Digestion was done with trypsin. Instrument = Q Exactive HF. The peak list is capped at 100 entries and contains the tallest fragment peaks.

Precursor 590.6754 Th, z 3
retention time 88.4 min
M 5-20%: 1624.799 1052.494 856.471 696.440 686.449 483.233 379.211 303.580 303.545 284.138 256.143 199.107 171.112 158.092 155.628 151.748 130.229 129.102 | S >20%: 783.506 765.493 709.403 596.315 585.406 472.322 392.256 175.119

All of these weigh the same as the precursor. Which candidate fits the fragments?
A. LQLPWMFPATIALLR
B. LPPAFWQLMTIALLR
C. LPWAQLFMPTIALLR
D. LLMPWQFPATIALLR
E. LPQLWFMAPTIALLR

The peptide is LPWAQLFMPTIALLR (C).

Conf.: 0.99
Identified fragments:
* 175.119 = y1
* 472.322 = y4
* 585.406 = y5
* 686.449 = y6
* 783.506 = y7
* 392.256 = y7++
* 596.315 = b5
* 709.403 = b6
* 856.471 = b7
* 158.092 = y1-NH3
* 765.493 = y7-H2O
* 379.211 = b3-H2O
* 171.112 = internal PT-CO
* 199.107 = internal PT
* 256.143 = internal PW-CO
* 284.138 = internal PW
* 483.233 = internal PWAQ